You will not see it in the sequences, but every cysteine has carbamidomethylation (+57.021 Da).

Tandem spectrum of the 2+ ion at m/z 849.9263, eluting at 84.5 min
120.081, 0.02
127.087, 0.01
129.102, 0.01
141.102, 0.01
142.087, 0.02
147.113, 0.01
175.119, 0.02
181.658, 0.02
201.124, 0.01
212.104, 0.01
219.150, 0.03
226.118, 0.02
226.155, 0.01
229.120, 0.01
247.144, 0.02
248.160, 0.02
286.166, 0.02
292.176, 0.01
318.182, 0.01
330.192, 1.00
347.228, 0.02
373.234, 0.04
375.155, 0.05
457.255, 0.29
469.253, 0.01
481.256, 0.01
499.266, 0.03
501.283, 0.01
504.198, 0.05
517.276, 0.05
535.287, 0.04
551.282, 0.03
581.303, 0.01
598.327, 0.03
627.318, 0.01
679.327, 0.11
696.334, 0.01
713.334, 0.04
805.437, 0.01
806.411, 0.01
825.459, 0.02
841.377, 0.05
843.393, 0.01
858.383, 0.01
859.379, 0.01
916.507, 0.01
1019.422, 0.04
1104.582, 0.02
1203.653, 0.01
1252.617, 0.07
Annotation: 175.12 is y1, 501.28 is y5, 598.33 is y6, 825.46 is y8, 247.14 is b2, 318.18 is b3, 581.30 is y6-NH3, 219.15 is a2, 120.08 is Imm-F
Peptide: FVAEPGSGELNPGPATR
ID confidence: 90%
Next best: none
Calculated mass: 1697.8373 Da | Intensity explained: 7% | Bond coverage: 6 of 16 | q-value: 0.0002 | Protein: Multifunctional non-homologous end joining DNA repair protein LigD (ligD, P9WNV3) | Residues: 117-133 | Neutral mass: 1697.838 Da

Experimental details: Taxonomy: Mycobacterium tuberculosis H37Rv. The digestion used trypsin. The instrument in this experiment was Orbitrap Eclipse.